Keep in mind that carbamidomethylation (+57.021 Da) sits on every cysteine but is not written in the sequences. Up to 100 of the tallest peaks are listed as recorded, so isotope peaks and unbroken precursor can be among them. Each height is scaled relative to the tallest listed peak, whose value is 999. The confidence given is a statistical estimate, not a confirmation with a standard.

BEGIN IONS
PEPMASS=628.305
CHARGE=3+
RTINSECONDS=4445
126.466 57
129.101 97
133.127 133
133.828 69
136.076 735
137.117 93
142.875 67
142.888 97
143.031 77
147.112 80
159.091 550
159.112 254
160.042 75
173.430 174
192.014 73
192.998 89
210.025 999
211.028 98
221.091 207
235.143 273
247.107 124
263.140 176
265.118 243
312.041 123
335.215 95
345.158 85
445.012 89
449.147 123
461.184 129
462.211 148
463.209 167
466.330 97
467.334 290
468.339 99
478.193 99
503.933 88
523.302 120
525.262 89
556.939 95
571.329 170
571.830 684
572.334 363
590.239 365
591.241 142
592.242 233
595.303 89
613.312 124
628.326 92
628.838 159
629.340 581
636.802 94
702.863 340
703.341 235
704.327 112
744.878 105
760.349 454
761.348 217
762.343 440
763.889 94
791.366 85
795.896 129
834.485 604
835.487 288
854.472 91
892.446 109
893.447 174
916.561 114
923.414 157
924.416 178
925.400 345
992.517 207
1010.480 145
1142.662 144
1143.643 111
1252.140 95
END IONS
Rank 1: EYWM(ox)DPEGEMK(+4)PGR(+6)K(+4)
Confidence: 0.85
Next best: other (0.15)
Calculated mass: 1881.8936 Da; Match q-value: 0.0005; Protein match: Activated RNA polymerase II transcriptional coactivator p15 (SUB1, P53999); Taxon: Homo sapiens; Observed mass: 1881.893 Da
Fragment matches: Y immonium 136.076; y10(2+) 571.830; W immonium 159.091; y10(2+) M+1 572.334; y12(2+) 702.863; y4 467.334; a2 265.118; y10 1142.662; y1-H2O 133.127; b3-H2O 461.184; y13(2+) 795.896; WM(ox)D internal 449.147; y9(2+) 523.302; y8 916.561; y4 M+1 468.339

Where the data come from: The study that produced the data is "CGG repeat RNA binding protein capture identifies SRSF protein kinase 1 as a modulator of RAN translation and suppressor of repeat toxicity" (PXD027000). The sample material stems from Homo sapiens. Conditions of this sample: strain: HEK293T; material: cells; extract: FLAG pull-down of PP7-tagged RNA. Proteins were subjected to digestion with trypsin. The instrument was Orbitrap Fusion, and the fragmentation method was HCD.